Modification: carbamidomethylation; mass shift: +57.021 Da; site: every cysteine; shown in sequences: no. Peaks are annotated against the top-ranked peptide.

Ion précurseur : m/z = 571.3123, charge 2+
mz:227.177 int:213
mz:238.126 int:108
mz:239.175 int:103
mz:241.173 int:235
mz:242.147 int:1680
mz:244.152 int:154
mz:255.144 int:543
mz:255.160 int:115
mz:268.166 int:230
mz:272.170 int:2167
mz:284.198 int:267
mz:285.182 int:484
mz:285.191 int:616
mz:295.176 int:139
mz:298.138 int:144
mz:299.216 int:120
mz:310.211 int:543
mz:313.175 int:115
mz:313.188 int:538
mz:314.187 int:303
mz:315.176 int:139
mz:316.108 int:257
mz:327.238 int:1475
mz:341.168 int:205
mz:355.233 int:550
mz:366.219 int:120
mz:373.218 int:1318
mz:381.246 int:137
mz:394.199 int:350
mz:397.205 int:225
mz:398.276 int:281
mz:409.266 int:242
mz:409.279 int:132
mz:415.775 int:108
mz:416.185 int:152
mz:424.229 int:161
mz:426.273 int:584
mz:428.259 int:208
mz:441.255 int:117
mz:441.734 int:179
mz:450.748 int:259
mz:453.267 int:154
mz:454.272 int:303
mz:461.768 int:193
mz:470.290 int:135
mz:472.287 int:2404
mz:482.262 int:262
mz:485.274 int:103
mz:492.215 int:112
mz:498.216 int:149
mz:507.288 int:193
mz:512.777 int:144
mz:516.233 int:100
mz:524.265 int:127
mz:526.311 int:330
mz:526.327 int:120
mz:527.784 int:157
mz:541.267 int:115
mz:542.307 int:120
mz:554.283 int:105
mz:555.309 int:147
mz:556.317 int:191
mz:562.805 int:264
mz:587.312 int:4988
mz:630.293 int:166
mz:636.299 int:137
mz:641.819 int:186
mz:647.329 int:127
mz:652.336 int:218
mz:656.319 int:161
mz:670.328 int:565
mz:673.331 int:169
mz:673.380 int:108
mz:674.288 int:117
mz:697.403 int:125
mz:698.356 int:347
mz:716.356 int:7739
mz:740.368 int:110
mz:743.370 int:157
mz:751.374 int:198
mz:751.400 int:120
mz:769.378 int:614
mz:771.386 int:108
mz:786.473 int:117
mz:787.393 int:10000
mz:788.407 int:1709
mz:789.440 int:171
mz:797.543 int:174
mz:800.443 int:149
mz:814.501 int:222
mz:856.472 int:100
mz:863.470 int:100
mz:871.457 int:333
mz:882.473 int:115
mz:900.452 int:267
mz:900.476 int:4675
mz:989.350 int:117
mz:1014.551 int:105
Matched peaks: int. LL 227.177; b3 242.147; y2-NH3 255.144; y2 272.170; int. GLL 284.198; a4 327.238; b4 355.233; y3 373.218; y7^2+ 394.199; a5 398.276; b5 426.273; y8-H2O^2+ 441.734; y8^2+ 450.748; y4-H2O 454.272; y4 472.287; y9^2+ 507.288; b6 555.309; precursor-NH3^2+ 562.805; y5 587.312; b7-H2O 652.336; b7 670.328; y6-H2O 698.356; y6 716.356; b8-H2O 751.400; y7-H2O 769.378; y7 787.393; y8-H2O 882.473; y8 900.476
What it could be:
- AGLLAEDVTPR	firm
Modifications: none | Formula: C49H84N14O17 | Precursor error: -3.4 ppm | Cleavages seen: 8 of 10 | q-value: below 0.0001 | Protein: Nucleoside triphosphate pyrophosphatase (CC_0002, Q9AC58) | Residues: 40-50 | Organism: Caulobacter vibrioides | Measured neutral mass: 1140.610 Da | Residues the ladder does not order: A1-G2, P10-R11

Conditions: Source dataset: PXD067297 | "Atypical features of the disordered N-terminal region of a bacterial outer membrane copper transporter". Species sampled: Caulobacter vibrioides NA1000. Conditions of this sample: strain: NA1000; medium: PYE. The digestion used trypsin. MS used: timsTOF Pro.